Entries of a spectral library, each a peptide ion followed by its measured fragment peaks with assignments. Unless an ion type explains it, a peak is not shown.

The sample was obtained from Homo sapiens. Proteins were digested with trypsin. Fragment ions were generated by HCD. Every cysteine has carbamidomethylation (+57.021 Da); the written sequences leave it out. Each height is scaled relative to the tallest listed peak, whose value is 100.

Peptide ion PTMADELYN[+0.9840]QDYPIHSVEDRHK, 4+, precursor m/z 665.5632
* 102.0561 (Intensität 3) [E immonium]
* 110.0722 (Intensität 13) [H immonium]
* 129.1031 (Intensität 9) [y1-18]
* 130.0872 (Intensität 5) [y1-17]
* 136.0765 (Intensität 100) [Y immonium]
* 147.1137 (Intensität 8) [y1]
* 171.1138 (Intensität 4) [a2]
* 181.0981 (Intensität 5) [b2-18]
* 199.1088 (Intensität 6) [b2]
* 216.0992 (Intensität 6) [N[+0.9840]Q-28 internal]
* 243.1351 (Intensität 3) [EL internal]
* 244.0940 (Intensität 11) [N[+0.9840]Q internal]
* 245.0775 (Intensität 3) [DE internal]
* 251.1038 (Intensität 3) [YN[+0.9840]-28 internal]
* 279.0987 (Intensität 4) [YN[+0.9840] internal]
* 284.1737 (Intensität 3) [y2]
* 312.1393 (Intensität 3) [b3-18]
* 330.1490 (Intensität 3) [b3]
* 359.1212 (Intensität 8) [N[+0.9840]QD internal]
* 401.1864 (Intensität 5) [b4]
* 407.1573 (Intensität 3) [YN[+0.9840]Q internal]
* 440.2745 (Intensität 6) [y3]
* 495.2522 (Intensität 4) [y8-18^2+]
* 498.2033 (Intensität 4) [b5-18]
* 504.2566 (Intensität 8) [y8^2+]
* 516.2143 (Intensität 13) [b5]
* 522.1844 (Intensität 3) [YN[+0.9840]QD internal]
* 555.3046 (Intensität 3) [y4]
* 600.3238 (Intensität 5) [y10-18^2+]
* 609.3254 (Intensität 18) [y10^2+]
* 645.2573 (Intensität 15) [b6]
* 681.8538 (Intensität 4) [y11-18^2+]
* 682.3510 (Intensität 4) [y11-17^2+]
* 684.3445 (Intensität 4) [y5]
* 690.8578 (Intensität 15) [y11^2+]
* 730.3483 (Intensität 6) [a7]
* 739.3631 (Intensität 3) [y12-18^2+]
* 739.8621 (Intensität 4) [y12-17^2+]
* 740.3382 (Intensität 6) [b7-18]
* 748.3718 (Intensität 13) [y12^2+]
* 758.3412 (Intensität 10) [b7]
* 783.4186 (Intensität 3) [y6]
* 803.8905 (Intensität 9) [y13-17^2+]
* 812.4030 (Intensität 5) [y13^2+]
* 860.9104 (Intensität 4) [y14-18^2+]
* 861.4080 (Intensität 7) [y14-17^2+]
* 869.9151 (Intensität 16) [y14^2+]
* 951.4468 (Intensität 5) [y15^2+]
* 1007.5076 (Intensität 6) [y8]
* 1217.6458 (Intensität 5) [y10]
Confidence in the match: 95%